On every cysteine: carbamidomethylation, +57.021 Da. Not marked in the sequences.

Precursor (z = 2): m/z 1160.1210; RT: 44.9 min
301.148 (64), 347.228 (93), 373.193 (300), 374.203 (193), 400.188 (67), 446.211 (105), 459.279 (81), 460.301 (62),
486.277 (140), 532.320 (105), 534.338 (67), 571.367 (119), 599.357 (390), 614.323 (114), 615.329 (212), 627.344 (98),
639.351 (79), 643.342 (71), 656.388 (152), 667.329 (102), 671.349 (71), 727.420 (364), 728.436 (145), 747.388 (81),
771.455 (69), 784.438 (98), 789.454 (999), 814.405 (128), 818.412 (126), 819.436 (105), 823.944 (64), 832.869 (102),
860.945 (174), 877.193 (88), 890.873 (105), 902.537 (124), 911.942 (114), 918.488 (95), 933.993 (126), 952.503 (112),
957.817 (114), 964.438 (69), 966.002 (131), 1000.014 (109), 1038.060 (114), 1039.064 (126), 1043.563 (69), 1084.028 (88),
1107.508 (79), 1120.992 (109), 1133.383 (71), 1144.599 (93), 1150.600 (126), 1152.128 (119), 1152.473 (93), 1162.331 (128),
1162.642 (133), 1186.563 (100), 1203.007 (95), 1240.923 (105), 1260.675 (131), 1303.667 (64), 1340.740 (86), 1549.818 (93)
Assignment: IMQLLQGYLDQNIPMTLISK (99%)
Modifications: none
Elemental formula: C104H175N25O30S2
Monoisotopic mass: 2318.2378 Da
Error: -4.5 ppm
Explained intensity: 37%
Bonds covered: 10 of 19
Precursor neutral mass: 2318.227 Da
Order not fixed by the main ion series: I1-M2, Y8-Q11, P14-L17, I18-K20
Labelled peaks: {"y7": 789.45, "b5": 599.36, "b6": 727.42, "b3": 373.19, "y15++": 860.95, "b4": 486.28, "y8": 902.54, "a5": 571.37, "y18++": 1038.06, "b7": 784.44, "y3": 347.23, "b9-NH3": 1043.56, "b11": 1303.67}

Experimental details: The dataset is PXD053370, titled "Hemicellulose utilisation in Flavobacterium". The sample comes from Flavobacterium sp. F52. Conditions of this sample: material: whole cells; medium: minimal A medium with glucose. Peptides were generated by digestion with trypsin. The peptides were measured on Orbitrap Fusion.